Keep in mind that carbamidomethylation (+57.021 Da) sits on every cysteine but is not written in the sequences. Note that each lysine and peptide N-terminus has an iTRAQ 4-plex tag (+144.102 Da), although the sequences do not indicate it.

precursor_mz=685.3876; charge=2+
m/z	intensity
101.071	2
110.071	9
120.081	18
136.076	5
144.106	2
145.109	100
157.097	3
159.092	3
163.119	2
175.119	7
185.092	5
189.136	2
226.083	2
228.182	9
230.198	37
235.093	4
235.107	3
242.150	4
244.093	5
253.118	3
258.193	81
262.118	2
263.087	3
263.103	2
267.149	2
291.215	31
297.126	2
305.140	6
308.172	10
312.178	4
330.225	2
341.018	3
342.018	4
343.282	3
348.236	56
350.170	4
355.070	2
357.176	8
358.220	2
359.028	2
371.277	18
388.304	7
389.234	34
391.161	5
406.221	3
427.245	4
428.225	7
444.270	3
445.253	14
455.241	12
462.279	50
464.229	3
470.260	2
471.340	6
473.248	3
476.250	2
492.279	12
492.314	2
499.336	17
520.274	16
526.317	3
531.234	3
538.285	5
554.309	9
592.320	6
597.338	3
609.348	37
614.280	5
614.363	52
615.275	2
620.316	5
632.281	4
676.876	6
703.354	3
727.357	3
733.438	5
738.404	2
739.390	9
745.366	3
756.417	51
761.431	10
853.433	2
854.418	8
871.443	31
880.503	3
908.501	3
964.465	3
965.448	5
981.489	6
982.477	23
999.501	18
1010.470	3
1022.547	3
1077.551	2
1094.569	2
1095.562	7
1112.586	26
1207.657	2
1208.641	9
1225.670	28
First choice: LLQDFFNGK
Estimated probability: 99%
Modified residues: only the fixed ones; Chemical formula: C59[13C]6H100N14[15N]2O16; Calculated mass: 1368.7645 Da; Mass error: -2.8 ppm; Cleavages seen: 8 of 8; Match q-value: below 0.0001; Measured neutral mass: 1368.761 Da; Order taken from the database: none
Annotation: whole tag = 145.109, b1 = 258.193, y2 = 348.236, b4 = 614.363, y5 = 756.417, y3 = 462.279, y4 = 609.348, a1 = 230.198, y1 = 291.215, y6 = 871.443, y8 = 1112.586, y7-NH3 = 982.477, y7 = 999.501, imm. F = 120.081, b2 = 371.277, b3 = 499.336, y3-NH3 = 445.253, b5 = 761.431, y5-NH3 = 739.390, int LQD = 357.176, y6-NH3 = 854.418, y8-NH3 = 1095.562, parent-NH3²⁺ = 676.876, y7-H2O = 981.489, a3 = 471.340, y4-NH3 = 592.320, int QD = 244.093, int QDF = 391.161, a5 = 733.438, int LQ = 242.150, b4-NH3 = 597.338, b6 = 908.501, a2 = 343.282, a6 = 880.503, b7 = 1022.547, int DF-CO = 235.107, y3-H2O = 444.270, int DF = 263.103, imm. Q = 101.071, int FN = 262.118, y8-H2O = 1094.569, y2-H2O = 330.225, y6-H2O = 853.433

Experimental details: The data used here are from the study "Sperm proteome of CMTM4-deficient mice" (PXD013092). Organism(s): Mus musculus. Proteins were cut into peptides with trypsin. Mass spectrometer: Q Exactive.